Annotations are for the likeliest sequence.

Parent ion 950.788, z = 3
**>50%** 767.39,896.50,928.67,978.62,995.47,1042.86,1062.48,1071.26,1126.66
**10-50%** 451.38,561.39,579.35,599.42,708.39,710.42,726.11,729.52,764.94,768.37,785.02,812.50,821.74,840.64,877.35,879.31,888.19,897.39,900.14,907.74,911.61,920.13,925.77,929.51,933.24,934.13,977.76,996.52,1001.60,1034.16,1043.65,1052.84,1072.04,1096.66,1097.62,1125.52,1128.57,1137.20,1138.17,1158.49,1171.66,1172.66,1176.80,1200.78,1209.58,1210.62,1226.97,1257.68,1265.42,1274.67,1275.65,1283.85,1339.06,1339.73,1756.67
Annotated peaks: {"451.38": "y3", "579.35": "y4", "710.42": "y5", "767.39": "y6", "896.50": "y7", "995.47": "y8", "1209.58": "y10", "840.64": "y14^2", "925.77": "y16^2", "1126.66": "y20^2", "1226.97": "y22^2", "599.42": "b6", "1001.60": "b10", "1171.66": "b12", "764.94": "b15^2", "821.74": "b16^2", "879.31": "b17^2", "928.67": "b18^2", "977.76": "b19^2", "1042.86": "b20^2", "1071.26": "b21^2", "1200.78": "b23^2", "1339.06": "b25^2", "561.39": "y4-H2O", "888.19": "y15-H2O^2", "812.50": "b16-H2O^2", "768.37": "y6 iso1", "897.39": "y7 iso1", "996.52": "y8 iso1"}
Potential peptides:
#1 EGVITVEEGSGLNNELDVVEGMQFER (99%)
Modified residues: none
Formula: C120H192N32O46S
Explained intensity: 57%
Bond coverage: 14 of 25
Measured neutral mass: 2849.342 Da
Order taken from the database: E1-I4, T5-V6, E7-S10, G11-L12, N13-E15, F24-E25

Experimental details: Species listed for the study: Bathymodiolus thermophilus and Bathymodiolus azoricus. The sample was digested using trypsin. Fragment tolerance: 0.5 m/z.